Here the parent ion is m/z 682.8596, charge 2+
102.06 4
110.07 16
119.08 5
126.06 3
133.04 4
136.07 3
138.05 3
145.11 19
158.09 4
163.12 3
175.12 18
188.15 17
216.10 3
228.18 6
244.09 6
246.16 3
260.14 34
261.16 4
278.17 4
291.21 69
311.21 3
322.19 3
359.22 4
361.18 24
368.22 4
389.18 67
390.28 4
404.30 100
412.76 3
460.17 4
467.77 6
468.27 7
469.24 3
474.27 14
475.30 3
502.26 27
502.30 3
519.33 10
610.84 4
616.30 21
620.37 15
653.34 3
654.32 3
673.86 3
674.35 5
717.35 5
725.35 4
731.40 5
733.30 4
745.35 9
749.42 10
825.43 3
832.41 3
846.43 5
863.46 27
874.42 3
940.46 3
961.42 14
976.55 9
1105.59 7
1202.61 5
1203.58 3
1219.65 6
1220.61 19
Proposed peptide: (itraq4)-DEINETDLK(itraq4) (confidence 99%)
Modified residues: an iTRAQ 4-plex tag on the N-terminus and an iTRAQ 4-plex tag on K9 | Chemical formula: C52[13C]6H97N13[15N]2O22 | Precursor error: -2.1 ppm | Matched intensity: 72% | Bond coverage: 8 of 8 | Taxon: Mus musculus | Neutral mass: 1363.705 Da | Stretches of unproven order: none
Peaks accounted for:
102.06  E immonium
145.11  intact tag
216.10  internal NE-CO
244.09  internal NE
260.14  b(1)
291.21  y(1)
361.18  a(2)
389.18  b(2)
404.30  y(2)
460.17  internal NETD
474.27  a(3)
502.26  b(3)
502.30  y(3)-NH3
519.33  y(3)
616.30  b(4)
620.37  y(4)
673.86  p-H2O²⁺
674.35  p-NH3²⁺
717.35  a(5)
731.40  y(5)-H2O
745.35  b(5)
749.42  y(5)
846.43  y(6)-NH3
863.46  y(6)
961.42  b(7)
976.55  y(7)
1105.59  y(8)

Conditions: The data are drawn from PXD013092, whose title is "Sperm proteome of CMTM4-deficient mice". The biological source of the sample is Mus musculus. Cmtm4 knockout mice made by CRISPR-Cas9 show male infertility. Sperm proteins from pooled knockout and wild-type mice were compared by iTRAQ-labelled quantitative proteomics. Recorded for this sample: material: sperm; itraq mix: Cmtm4 knockout and wild type. Enzymatic digestion was performed using trypsin. The mass spectrometer was Q Exactive.